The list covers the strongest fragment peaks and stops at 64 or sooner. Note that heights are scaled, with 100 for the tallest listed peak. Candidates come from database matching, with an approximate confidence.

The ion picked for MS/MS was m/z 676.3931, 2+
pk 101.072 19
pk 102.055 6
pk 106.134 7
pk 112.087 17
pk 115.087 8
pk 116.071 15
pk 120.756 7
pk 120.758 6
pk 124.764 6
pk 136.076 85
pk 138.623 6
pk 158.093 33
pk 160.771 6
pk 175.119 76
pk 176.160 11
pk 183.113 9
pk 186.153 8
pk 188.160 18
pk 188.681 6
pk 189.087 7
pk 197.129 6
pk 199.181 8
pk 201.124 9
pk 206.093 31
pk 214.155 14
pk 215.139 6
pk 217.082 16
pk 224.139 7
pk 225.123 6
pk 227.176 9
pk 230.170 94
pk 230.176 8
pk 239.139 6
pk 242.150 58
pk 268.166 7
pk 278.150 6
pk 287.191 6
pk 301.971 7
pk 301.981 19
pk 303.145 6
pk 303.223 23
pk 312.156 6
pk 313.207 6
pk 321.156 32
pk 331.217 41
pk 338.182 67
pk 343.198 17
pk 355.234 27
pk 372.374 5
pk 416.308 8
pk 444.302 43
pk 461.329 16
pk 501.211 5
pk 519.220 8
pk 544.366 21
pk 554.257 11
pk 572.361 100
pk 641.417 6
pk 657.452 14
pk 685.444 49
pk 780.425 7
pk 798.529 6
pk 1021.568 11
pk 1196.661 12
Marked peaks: 572.361 [b3]; 230.170 [cleaved tag]; 136.076 [imm Y]; 175.119 [y1]; 338.182 [y2]; 242.150 [int LQ]; 685.444 [b4]; 444.302 [b2]; 331.217 [b1]; 158.093 [y1-NH3]; 321.156 [y2-NH3]; 355.234 [int LQL]; 303.223 [a1]; 544.366 [a3]; 101.072 [imm Q]; 112.087 [imm R-NH3]; 217.082 [int SE]; 657.452 [a4]; 214.155 [int LQ-CO]; 1021.568 [y8]; 554.257 [y4]; 201.124 [int IS]; 227.176 [int LI]; 183.113 [int IS-H2O]; 199.181 [int LI-CO]; 416.308 [a2]; 780.425 [y6]; 189.087 [int SE-CO]; 102.055 [imm E]; 798.529 [b5]
Sequence: (+229.16)-TLQLISEYR
Certainty: 99%
Formula: C58[13C]4H103N14[15N]O18; Bond coverage: 7 of 8; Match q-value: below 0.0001; Organism: Drosophila melanogaster; Measured neutral mass: 1350.772 Da; Residues the ladder does not order: S6-E7

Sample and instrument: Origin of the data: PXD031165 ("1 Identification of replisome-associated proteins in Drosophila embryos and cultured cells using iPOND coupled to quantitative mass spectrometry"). This sample is of Drosophila melanogaster origin. Conditions of this sample: material: whole embryos; time: 3-5 h after egg laying (post-MZT); extract: iPOND streptavidin pull-down of EdU-labelled nascent chromatin; multiplexed conditions: EdU pulse and thymidine chase replicates. Digestion of the proteins employed trypsin. The data were collected using HCD fragmentation.